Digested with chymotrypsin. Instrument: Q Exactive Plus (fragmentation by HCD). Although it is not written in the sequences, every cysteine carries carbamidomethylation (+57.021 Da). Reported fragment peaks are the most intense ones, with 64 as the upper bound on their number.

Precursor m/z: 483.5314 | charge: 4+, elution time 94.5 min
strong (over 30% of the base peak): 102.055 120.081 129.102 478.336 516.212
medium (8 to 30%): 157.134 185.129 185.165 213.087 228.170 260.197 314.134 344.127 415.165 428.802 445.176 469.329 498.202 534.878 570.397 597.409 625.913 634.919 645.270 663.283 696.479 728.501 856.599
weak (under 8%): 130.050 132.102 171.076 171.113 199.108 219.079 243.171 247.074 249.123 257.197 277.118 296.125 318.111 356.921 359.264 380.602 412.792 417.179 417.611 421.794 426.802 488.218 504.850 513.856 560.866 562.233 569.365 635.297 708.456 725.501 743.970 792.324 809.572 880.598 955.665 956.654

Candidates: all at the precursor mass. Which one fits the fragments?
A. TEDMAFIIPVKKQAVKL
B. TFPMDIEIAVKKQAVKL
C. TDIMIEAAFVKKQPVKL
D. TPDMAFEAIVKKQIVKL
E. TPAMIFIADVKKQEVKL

D
Looking at matched b and y ions, we get 3 for A, 4 for B, 3 for C, 21 for D and 4 for E.

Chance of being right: 0.99
What each peak is: {"imm(F)": 120.08, "y8²⁺": 478.34, "imm(E)": 102.06, "b5": 516.21, "y2": 260.20, "y10²⁺": 570.40, "y9²⁺": 534.88, "int AI-CO": 157.13, "b5-H2O": 498.20, "int PD": 213.09, "y7²⁺": 428.80, "y6": 728.50, "b4": 445.18, "int PDMA": 415.17, "b6-H2O": 645.27, "y11-H2O²⁺": 625.91, "b6": 663.28, "int VK": 228.17, "y11²⁺": 634.92, "int PDM": 344.13, "b3": 314.13, "y7": 856.60, "int AI": 185.13, "b7": 792.32, "y8": 955.67, "a5": 488.22, "int PDMAF": 562.23, "int DM-CO": 219.08, "a2": 171.11, "int FE": 277.12, "y3": 359.26, "y1": 132.10, "y9³⁺": 356.92, "y12²⁺": 708.46, "int DM": 247.07, "b3-H2O": 296.13, "y13²⁺": 743.97, "a4": 417.18, "y2-NH3": 243.17, "y10³⁺": 380.60, "b2": 199.11, "int DMA": 318.11, "int FE-CO": 249.12, "int KK": 257.20}